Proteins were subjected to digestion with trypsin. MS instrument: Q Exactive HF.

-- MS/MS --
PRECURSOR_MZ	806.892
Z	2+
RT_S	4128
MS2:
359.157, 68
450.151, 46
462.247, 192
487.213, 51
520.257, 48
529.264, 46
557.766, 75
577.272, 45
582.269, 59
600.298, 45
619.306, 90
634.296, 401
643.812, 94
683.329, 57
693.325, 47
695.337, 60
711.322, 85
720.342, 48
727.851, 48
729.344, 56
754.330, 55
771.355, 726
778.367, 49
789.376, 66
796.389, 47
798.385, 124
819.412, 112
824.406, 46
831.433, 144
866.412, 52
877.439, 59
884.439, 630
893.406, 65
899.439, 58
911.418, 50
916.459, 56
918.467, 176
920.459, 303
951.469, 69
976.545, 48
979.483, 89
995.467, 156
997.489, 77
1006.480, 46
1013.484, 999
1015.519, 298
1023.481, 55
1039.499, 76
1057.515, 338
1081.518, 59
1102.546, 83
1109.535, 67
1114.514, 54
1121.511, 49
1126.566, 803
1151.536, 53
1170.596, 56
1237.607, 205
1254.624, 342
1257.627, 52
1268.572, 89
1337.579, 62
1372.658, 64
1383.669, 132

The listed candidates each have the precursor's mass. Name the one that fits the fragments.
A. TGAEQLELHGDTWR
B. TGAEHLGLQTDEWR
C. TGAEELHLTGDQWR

Answer: A, TGAEQLELHGDTWR. Ion types: b and y; matched: 16 for A, 4 for B and 4 for C.

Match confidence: near certain, 99%
Explained peaks:
ion	m/z
y3 +TWR	462.25
y4 +D	577.27
y5 +G	634.30
y6 +H	771.36
y7 +L	884.44
y8 +E	1013.48
y9 +L	1126.57
y10 +Q	1254.62
y11 +E	1383.67
y12^2 +A	727.85
b4	359.16
b5 +Q	487.21
b6 +L	600.30
b7 +E	729.34
b9 +LH	979.48
b11 +GD	1151.54
y6-NH3	754.33
y8-H2O	995.47
y9-NH3	1109.54
y10-NH3	1237.61
y10-NH3^2	619.31
y11-H2O^2	683.33
p-NH3^2	798.39